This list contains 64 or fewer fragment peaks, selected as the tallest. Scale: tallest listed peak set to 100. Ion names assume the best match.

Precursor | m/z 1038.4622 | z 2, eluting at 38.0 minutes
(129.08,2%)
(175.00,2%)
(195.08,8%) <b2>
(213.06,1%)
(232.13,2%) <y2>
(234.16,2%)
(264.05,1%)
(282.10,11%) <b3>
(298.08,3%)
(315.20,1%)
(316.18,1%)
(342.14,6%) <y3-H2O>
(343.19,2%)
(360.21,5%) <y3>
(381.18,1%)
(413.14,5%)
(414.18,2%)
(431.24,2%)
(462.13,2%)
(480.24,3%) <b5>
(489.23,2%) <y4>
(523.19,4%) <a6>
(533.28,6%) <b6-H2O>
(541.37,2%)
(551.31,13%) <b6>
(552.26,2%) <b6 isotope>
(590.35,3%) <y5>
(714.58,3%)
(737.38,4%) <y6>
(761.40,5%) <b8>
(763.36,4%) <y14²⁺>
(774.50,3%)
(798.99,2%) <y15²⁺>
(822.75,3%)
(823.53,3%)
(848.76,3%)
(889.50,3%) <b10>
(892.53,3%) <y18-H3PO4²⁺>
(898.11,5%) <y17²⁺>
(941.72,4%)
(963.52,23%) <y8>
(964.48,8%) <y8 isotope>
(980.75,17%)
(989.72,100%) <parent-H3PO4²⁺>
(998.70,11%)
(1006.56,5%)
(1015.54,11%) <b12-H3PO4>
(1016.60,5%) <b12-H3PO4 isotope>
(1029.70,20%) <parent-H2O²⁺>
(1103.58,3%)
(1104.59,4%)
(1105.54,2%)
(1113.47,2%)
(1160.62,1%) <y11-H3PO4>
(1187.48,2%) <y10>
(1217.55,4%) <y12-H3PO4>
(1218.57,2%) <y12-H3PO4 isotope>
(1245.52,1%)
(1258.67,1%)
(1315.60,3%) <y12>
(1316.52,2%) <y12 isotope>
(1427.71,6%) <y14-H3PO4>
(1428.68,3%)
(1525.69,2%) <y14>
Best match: HGSPTAPIGAGS(ph)PEFTEQGR
Confidence: very high
Mods: phosphorylation on S12
Precursor mass error: -0.5 ppm
Backbone bonds with an ion: 12 of 19
Species: Mus musculus

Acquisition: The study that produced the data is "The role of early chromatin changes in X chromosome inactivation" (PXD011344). Organism(s): Mus musculus. Sample details: strain: TX1072 female embryonic stem cell line or derived clone; material: embryonic stem cell nuclear extract; extract: anti-FLAG immunoprecipitation, on-bead digest. Proteins were proteolysed with trypsin. Setup: Orbitrap Fusion, HCD. Low-resolution MS/MS; allow 0.5 m/z on fragment masses.